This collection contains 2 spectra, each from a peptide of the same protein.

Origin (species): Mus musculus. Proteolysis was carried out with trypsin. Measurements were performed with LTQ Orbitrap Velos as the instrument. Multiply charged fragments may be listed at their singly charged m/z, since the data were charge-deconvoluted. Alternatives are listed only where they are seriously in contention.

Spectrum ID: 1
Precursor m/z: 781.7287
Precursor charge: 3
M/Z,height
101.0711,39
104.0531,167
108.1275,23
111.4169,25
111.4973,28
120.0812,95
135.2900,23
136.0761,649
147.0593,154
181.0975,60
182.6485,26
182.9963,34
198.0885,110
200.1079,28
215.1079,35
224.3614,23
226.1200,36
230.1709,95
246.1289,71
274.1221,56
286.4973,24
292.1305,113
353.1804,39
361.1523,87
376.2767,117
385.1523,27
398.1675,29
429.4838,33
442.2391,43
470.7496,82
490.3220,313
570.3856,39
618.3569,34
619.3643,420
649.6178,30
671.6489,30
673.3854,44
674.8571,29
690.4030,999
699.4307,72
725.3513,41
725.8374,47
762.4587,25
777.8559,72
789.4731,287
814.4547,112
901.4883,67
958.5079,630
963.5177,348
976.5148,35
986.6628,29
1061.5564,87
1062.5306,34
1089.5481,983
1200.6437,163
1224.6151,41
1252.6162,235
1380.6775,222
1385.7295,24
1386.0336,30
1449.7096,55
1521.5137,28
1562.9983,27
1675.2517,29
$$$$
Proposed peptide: [+229.1629]-LNLEDSGMYQC[+71.0371]VAENK[+229.1629]
Certainty: 99%
Other candidates: n/a
Peak identities: y4 690.4030; b8 1089.5481; Y immonium 136.0761; b7 958.5079; y3 619.3643; y6 963.5177; y2 490.3220; y5 789.4731; b9 1252.6162; b10 1380.6775; M immonium 104.0531; y1 376.2767; internal-YQ 292.1305; b5 814.4547; tag ion 230.1709; a8 1061.5564; b4 699.4307; internal-C[+71.0371]V-28 246.1289; b6 901.4883; internal-C[+71.0371]V 274.1221; a9 1224.6151; Q immonium 101.0711; b3 570.3856

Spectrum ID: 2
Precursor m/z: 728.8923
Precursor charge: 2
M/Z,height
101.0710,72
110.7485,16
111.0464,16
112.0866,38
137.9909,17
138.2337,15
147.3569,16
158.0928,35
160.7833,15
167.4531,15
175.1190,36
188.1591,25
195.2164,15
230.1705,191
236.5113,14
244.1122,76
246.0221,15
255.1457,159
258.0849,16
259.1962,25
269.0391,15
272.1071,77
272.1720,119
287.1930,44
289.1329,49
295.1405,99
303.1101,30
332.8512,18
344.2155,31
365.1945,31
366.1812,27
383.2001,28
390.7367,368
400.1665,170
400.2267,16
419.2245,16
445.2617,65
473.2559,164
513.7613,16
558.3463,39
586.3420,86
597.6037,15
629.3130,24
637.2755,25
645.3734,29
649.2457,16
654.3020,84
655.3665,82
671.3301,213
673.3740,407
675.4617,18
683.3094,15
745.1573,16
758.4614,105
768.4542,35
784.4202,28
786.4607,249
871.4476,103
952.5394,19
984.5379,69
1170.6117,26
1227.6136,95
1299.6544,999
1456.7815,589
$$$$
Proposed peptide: [+229.1629]-GGEISIPC[+71.0371]QPR
Certainty: 99%
Other candidates: n/a
Peak identities: precursor 1456.7815; b5 673.3740; b6 786.4607; y5 671.3301; tag ion 230.1705; internal-PC[+71.0371]Q 400.1665; b3 473.2559; y2-17 255.1457; y2 272.1720; a6 758.4614; y7 871.4476; b4 586.3420; y5-17 654.3020; b5-18 655.3665; Q immonium 101.0710; y8 984.5379; a3 445.2617; b1 287.1930; a4 558.3463; R-17 immonium 112.0866; y1 175.1190; b6-18 768.4542; y1-17 158.0928; b2 344.2155; y3-17 383.2001; y6 784.4202; y10 1170.6117; a1 259.1962; y3 400.2267

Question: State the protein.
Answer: Contactin-2 (Cntn2, Q61330).

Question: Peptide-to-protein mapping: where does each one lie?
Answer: LNLEDSGMYQCVAENK (387-402), GGEISIPCQPR (435-445).

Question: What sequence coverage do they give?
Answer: Of 1040 residues, they cover 27 (3%).